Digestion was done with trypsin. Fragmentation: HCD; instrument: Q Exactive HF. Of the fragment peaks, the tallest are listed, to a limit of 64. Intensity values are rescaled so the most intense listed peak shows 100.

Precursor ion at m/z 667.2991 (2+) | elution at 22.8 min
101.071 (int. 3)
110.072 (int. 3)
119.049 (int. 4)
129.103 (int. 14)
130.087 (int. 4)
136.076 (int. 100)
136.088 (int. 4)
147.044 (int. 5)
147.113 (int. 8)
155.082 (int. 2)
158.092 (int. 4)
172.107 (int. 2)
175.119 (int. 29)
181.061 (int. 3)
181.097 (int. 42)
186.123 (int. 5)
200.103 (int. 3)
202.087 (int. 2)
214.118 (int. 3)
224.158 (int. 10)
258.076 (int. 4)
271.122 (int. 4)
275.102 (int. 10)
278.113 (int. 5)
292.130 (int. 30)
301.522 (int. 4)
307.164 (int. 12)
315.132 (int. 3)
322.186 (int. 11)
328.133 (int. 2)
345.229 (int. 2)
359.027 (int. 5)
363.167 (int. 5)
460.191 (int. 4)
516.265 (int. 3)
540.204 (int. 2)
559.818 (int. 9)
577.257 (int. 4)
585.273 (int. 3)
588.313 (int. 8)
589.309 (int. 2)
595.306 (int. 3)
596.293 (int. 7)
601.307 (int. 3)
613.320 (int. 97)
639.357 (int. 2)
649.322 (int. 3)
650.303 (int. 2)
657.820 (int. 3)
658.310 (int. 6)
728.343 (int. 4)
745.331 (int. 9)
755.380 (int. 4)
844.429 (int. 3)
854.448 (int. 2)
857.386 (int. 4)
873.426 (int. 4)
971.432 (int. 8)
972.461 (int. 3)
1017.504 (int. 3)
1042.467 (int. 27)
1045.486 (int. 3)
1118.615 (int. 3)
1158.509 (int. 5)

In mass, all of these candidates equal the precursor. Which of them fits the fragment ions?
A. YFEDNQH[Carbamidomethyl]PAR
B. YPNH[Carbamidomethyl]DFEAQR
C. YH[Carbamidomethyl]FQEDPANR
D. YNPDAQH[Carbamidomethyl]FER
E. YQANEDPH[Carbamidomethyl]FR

E = YQANEDPH[Carbamidomethyl]FR.

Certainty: 90%
Peak annotations: 101.071 immonium Q; 110.072 immonium H; 136.076 immonium Y; 158.092 y1-NH3+; 172.107 internal QA-CO; 175.119 y1+; 200.103 internal QA; 275.102 b2-NH3+; 292.130 b2+; 315.132 internal ANE; 322.186 y2+; 363.167 b3+; 516.265 y3+; 577.257 y9-NH3++; 595.306 y4-H2O+; 596.293 y4-NH3+; 613.320 y4+; 728.343 y5+; 857.386 y6+; 971.432 y7+; 1042.467 y8+